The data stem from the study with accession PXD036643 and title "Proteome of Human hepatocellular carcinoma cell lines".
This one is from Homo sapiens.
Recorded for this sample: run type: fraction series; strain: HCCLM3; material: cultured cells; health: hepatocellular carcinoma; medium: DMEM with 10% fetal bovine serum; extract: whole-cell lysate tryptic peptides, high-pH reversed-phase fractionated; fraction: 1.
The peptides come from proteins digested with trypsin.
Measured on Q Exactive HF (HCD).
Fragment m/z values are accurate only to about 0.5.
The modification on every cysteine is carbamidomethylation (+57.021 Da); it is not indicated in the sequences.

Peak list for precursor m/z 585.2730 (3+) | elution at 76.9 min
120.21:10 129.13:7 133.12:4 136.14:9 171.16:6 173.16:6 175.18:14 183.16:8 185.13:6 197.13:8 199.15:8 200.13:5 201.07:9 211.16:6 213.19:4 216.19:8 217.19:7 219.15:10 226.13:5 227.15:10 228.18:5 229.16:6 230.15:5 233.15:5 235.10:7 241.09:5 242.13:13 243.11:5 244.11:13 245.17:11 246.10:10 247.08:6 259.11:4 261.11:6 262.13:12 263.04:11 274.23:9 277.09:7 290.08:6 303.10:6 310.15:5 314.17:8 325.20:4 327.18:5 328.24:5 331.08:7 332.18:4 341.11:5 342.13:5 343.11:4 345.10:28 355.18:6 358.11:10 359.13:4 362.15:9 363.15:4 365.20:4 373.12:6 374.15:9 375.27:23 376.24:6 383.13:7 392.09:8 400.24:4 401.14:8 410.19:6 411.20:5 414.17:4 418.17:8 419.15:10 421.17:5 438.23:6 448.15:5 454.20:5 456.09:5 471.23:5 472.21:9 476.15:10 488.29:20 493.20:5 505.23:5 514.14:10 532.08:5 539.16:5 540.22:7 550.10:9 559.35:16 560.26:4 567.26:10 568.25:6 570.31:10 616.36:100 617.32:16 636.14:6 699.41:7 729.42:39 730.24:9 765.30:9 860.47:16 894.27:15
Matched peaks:
175.18,y1 +R
262.13,y2 +S
375.27,y3 +L
488.29,y4 +L
559.35,y5 +A
616.36,y6 +G
729.42,y7 +L
365.20,y7^2+
860.47,y8 +M
274.23,b2 +CL
345.10,b3 +A
476.15,b4 +M
636.14,b5 +C
765.30,b6 +E
894.27,b7 +E
244.11,y2-18
471.23,y4-17
376.24,y3 M+1
560.26,y5 M+1
617.32,y6 M+1
730.24,y7 M+1
What it could be: {"CLAMCEEMLGALLSR": 0.99}
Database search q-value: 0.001
Protein match: N-acylglucosamine 2-epimerase (RENBP, P51606)
Protein's organism: Homo sapiens
Precursor neutral mass: 1752.797 Da
Order not fixed by the main ion series: C1-L2